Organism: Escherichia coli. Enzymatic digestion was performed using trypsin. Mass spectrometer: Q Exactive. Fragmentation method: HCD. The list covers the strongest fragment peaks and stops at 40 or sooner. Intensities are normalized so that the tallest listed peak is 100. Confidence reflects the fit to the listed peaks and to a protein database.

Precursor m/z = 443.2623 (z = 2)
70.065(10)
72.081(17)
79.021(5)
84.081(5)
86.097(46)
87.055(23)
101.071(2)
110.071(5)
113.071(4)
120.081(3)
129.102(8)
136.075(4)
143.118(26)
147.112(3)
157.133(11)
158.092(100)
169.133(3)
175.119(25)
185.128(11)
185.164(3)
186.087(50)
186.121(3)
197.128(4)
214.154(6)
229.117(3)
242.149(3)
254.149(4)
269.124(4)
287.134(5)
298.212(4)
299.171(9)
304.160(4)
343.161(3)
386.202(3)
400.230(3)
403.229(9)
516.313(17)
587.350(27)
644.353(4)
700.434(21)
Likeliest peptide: [+57.0215]-GALALVER
ID confidence: moderate, 70%
Labelled peaks:
158.092 a2
186.087 b2
86.097 imm. L/I
587.350 y5
175.119 y1
87.055 a1
700.434 y6
516.313 y4
72.081 imm. V
157.133 int AL-CO
185.128 int AL
299.171 b3
403.229 y3
287.134 y2-NH3
298.212 int LAL
304.160 y2
386.202 y3-NH3
229.117 int VE